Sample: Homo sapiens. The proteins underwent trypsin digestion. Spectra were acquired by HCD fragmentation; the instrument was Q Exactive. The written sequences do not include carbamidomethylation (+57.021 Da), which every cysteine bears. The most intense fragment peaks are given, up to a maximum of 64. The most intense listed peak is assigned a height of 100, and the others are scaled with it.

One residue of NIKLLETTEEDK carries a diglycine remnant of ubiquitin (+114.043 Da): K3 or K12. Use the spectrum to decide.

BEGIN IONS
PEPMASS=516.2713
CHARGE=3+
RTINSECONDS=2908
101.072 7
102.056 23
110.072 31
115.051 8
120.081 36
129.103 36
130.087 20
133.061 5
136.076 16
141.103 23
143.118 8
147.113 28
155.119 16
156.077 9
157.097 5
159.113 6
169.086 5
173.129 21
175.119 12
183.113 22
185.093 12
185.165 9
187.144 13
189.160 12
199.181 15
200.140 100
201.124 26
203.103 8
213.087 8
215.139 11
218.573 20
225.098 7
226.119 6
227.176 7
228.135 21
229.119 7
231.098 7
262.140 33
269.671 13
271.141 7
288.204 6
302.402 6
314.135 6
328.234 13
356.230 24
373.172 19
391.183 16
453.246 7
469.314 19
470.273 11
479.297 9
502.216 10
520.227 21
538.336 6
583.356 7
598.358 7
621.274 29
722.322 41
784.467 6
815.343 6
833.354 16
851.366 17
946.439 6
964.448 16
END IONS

Agreement with y2 at 262.140, y5 at 621.274 and y6 at 722.322 is found for K3 but not for K12. The modification lies on K3, hence NIK(gg)LLETTEEDK.

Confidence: 99%
Explained peaks:
imm(E)	102.056
y1-H2O	129.103
y1-NH3	130.087
y1	147.113
int TT-H2O	185.093
int LL-CO	199.181
a2	200.140
int TT	203.103
int ET-H2O	213.087
int LL	227.176
b2	228.135
int ET	231.098
y2	262.140
int IK(gg)-CO	328.234
int IK(gg)	356.230
y3-H2O	373.172
y3	391.183
b3-NH3	453.246
int IK(gg)L	469.314
b3	470.273
y4-H2O	502.216
y4	520.227
b4	583.356
int K(gg)LLE	598.358
y5	621.274
y6	722.322
y7-H2O	833.354
y7	851.366
y8-H2O	946.439
y8	964.448